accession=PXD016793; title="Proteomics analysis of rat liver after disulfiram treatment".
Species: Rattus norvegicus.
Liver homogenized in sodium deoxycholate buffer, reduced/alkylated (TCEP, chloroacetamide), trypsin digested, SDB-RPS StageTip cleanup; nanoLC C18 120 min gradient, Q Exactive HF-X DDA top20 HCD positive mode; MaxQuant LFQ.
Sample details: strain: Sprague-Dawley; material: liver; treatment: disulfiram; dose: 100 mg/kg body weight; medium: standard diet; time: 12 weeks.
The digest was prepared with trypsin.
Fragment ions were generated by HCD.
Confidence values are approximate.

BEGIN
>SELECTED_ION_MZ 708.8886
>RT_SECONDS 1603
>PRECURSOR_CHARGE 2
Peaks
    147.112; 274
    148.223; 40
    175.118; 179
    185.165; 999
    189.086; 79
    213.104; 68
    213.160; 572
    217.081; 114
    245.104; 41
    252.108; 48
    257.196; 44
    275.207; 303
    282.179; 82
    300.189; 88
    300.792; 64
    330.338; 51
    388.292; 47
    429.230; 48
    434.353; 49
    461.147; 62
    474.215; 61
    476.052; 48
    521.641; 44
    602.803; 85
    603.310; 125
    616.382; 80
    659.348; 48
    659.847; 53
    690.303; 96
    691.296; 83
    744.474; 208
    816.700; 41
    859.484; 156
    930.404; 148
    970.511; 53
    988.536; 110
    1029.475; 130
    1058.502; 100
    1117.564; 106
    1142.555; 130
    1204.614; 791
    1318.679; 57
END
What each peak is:
185.165  a2
1204.614  y10
213.160  b2
275.207  y2
147.112  y1
744.474  y6
859.484  y7
1029.475  b9
1142.555  b10
603.310  y10(2+) 13C
217.081  SE internal
988.536  y8
1117.564  y9
300.189  b3
602.803  y10(2+)
282.179  b3-H2O
616.382  y5
189.086  SE-CO internal
461.147  SEED internal
970.511  y8-H2O
659.847  y11(2+) 13C
429.230  b4
659.348  y11(2+)
388.292  y3
257.196  y2-H2O
Putative peptide: VLSEEDKNNIKK [confident]
PTMs: none
Calculated mass: 1415.7620 Da
Error: +0.5 ppm
Protein: Alpha globin (Hba-a3, A0A9K3Y8D0)
Residues: 2-13
Protein's organism: Rattus norvegicus
Stretches of unproven order: none